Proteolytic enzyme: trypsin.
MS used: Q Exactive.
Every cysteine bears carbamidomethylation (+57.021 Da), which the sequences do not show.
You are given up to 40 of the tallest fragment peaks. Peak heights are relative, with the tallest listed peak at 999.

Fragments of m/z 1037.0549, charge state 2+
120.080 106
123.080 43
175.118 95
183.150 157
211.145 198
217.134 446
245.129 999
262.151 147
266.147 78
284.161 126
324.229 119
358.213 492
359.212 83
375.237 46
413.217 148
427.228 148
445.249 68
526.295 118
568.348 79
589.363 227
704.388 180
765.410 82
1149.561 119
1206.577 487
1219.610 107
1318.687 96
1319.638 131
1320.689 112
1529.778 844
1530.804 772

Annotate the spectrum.
175.118 y1 +R | 262.151 y2 +S | 375.237 y3 +L | 589.363 y5 +TI | 704.388 y6 +D | 1149.561 y10 | 1206.577 y11 +G | 1319.638 y12 +L | 1529.778 y14 +PL | 765.410 y14^2 | 284.161 b3 +SVP | 245.129 y2-17 | 358.213 y3-17 | 266.147 b3-18 | 413.217 b4-18 | 526.295 b5-18 | 183.150 internal LP-28 | 211.145 internal LP | 324.229 internal LPL | 568.348 internal PFLPL | 120.080 F immonium

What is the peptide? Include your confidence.
SVPFLPLLGGCIDDTILSR, probability 0.99

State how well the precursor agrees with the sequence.
m/z (calc) = 1037.0561; error = -1.1 ppm.

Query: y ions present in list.
y1, y2, y3, y5, y6, y10, y11, y12 and y14.

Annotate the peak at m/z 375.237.
The ion y3 gives the peak at m/z 375.237; it corresponds to the last 3 residues (LSR), charge 1+.

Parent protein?
Large ribosomal subunit protein uL10m (Mrpl10, P0C2C4), residues 171 to 189 (not unique: other genes encoding it, 1).